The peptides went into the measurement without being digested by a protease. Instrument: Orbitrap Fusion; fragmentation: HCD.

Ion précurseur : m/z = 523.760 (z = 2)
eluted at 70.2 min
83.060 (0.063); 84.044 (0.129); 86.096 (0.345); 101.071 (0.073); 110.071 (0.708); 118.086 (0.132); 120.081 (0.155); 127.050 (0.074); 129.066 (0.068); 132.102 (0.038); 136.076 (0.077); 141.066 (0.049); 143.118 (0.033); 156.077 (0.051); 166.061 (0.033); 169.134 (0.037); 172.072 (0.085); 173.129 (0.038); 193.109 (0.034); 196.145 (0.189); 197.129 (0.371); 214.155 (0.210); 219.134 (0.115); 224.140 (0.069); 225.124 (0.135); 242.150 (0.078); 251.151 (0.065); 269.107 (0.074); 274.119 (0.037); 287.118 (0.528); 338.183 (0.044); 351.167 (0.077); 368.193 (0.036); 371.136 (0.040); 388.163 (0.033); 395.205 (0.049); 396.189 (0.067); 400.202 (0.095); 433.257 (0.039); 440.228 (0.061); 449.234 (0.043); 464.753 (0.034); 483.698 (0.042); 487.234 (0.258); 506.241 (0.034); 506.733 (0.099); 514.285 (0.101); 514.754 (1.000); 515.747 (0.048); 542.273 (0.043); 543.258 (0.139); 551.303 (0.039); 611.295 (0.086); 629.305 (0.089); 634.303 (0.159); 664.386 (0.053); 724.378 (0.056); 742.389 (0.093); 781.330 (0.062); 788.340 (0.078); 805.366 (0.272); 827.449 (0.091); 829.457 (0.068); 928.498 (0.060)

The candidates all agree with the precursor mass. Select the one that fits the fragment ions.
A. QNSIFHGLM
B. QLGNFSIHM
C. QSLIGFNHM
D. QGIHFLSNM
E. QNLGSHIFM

B; QLGNFSIHM.

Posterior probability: 0.99
Interpreted peaks: y2 287.118; y3 400.202; y4 487.234; y5 634.303; y7 805.366; b2 242.150; b8++ 449.234; y2-H2O 269.107; y7-NH3 788.340; b2-H2O 224.140; b2-NH3 225.124; b4-H2O 395.205; b4-NH3 396.189; b5-H2O 542.273; b5-NH3 543.258; b6-H2O 629.305; b7-H2O 742.389; b8-H2O++ 440.228; a1 101.071; a2 214.155; precursor-H2O++ 514.754; internal GN 172.072; internal IH 251.151; internal SIH 338.183; Imm-Q-NH3 84.044; Imm-L/I 86.096; Imm-H 110.071; Imm-F 120.081